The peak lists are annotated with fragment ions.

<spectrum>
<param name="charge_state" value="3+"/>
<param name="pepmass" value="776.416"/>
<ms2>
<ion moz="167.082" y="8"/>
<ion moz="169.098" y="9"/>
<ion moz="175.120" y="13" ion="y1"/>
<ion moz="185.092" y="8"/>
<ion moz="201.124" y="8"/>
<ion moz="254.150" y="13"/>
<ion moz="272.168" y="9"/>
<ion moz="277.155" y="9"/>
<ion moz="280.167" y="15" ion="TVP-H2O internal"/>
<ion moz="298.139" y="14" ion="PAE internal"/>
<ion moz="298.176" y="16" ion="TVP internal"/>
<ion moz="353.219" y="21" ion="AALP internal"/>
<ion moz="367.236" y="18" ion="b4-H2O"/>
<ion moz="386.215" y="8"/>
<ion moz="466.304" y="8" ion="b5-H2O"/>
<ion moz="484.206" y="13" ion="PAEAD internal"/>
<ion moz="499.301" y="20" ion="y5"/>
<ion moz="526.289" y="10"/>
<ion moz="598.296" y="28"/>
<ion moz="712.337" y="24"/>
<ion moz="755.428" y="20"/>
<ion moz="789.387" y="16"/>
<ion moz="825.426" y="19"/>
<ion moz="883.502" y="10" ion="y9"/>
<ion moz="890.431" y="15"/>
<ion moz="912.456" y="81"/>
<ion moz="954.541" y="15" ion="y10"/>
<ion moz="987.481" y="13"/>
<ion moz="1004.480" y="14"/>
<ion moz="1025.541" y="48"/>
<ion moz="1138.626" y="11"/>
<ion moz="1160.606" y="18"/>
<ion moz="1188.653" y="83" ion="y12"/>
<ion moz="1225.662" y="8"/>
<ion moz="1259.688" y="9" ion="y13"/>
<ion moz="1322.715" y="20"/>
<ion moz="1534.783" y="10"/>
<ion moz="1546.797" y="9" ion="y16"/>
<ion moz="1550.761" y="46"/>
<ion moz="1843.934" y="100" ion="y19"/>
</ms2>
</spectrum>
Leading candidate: LGLTVPAEADTAPHAEAALPGGLR
Probability: 90%
Modified residues: none | Chemical formula: C102H167N29O33 | Theoretical neutral mass: 2326.2281 Da | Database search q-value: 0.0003 | Protein: Glyoxalase-like domain protein (SRIMR7_13200, A0ABY3YZS2) | Location: 35-58 | Protein's organism: Streptomyces rimosus | Neutral mass: 2326.226 Da | Order taken from the database: L1-V5, P6-E8, A9-T11, P13-H14, E16-L19, P20-L23

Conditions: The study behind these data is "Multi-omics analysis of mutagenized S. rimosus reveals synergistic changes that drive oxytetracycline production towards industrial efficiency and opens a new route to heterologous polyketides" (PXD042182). The sample was taken from Streptomyces rimosus subsp. rimosus. Enzyme: trypsin. Analysis was carried out on Q Exactive HF. The peak lists were processed by MaxQuant, which moves fragments of known charge to their 1+ m/z.